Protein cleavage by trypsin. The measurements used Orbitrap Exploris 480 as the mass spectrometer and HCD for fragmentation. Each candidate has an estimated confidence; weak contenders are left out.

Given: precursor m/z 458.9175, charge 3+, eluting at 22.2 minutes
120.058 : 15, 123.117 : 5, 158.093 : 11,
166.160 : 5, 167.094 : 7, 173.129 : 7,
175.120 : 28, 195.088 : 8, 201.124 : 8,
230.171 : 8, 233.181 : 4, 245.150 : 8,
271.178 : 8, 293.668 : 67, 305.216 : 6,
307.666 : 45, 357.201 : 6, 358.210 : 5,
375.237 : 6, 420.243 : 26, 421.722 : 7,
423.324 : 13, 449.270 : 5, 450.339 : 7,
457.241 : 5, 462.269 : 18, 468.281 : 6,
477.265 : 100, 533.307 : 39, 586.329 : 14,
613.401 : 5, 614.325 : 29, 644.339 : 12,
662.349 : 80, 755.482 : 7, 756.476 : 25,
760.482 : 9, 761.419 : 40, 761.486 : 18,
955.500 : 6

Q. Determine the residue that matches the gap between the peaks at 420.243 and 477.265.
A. A gap of 57.022 fits glycine (G), residue mass 57.021.

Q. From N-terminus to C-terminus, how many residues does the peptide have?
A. Its length is 10 residues.

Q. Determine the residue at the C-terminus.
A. It is arginine (R).

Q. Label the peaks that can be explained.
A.
175.12 → y1 +R
375.24 → y3 +SL
462.27 → y4 +S
533.31 → y5 +A
662.35 → y6 +E
761.42 → y7 +V
955.50 → y9 +GH
420.24 → b1 +(tmtpro)-D
477.27 → b2 +G
614.33 → b3 +H
307.67 → b3++
357.20 → b4++ +V
421.72 → b5++ +E
457.24 → b6++ +A
158.09 → y1-NH3
271.18 → y2-NH3
358.21 → y3-NH3
644.34 → y6-H2O
449.27 → a2
586.33 → a3
167.09 → internal-GH-CO
173.13 → internal-SL-CO
195.09 → internal-GH
201.12 → internal-SL
305.22 → cleaved tag

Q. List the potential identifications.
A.
- (tmtpro)-DGHVEASSLR	0.99

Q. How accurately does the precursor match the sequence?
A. m/z (calc) = 458.9147; error = +6.0 ppm.

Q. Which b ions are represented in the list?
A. b1, b2, b3, b4, b5 and b6.

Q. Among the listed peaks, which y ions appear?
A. y1, y3, y4, y5, y6, y7 and y9.

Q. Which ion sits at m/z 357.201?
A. m/z 357.201 is b4++: the first 4 residues (DGHV), charge 2+.